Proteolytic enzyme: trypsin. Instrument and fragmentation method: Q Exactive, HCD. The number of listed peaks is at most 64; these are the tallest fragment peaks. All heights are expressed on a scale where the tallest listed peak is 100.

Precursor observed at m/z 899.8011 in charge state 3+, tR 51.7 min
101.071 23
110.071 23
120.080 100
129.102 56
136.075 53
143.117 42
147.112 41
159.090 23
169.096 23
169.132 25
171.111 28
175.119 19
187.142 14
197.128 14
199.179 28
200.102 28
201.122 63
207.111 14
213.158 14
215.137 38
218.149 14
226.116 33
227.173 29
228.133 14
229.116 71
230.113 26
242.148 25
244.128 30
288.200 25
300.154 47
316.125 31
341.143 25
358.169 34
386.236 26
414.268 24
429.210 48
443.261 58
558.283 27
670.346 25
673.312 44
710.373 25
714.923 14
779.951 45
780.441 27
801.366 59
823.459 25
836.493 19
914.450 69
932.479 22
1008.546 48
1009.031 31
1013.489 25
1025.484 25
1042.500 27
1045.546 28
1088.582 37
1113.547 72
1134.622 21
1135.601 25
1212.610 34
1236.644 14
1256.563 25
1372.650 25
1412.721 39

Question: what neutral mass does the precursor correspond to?
The expression (m/z − 1.00728) × 3 evaluates to 2696.381 Da.

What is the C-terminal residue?
Residue: lysine (K).

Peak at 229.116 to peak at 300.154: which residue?
A residue mass of 71.037, that of alanine (A), matches the observed gap of 71.038.

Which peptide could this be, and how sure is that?
DLAESFGLDKPAGALVAQIQDDGPAAK (prob. 0.90)

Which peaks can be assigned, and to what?
101.07,Imm-Q
120.08,Imm-F
129.10,y1-H2O
147.11,y1
200.10,internal-AGA
201.12,a2
218.15,y2
226.12,internal-PAG
229.12,b2
242.15,internal-GAL
300.15,b3
341.14,internal-DGPA
386.24,y4
443.26,y5
558.28,y6
673.31,y7
801.37,y8
914.45,y9
1009.03,y21-H2O 2+
1025.48,y10-NH3
1042.50,y10
1113.55,y11
1212.61,y12
1372.65,b14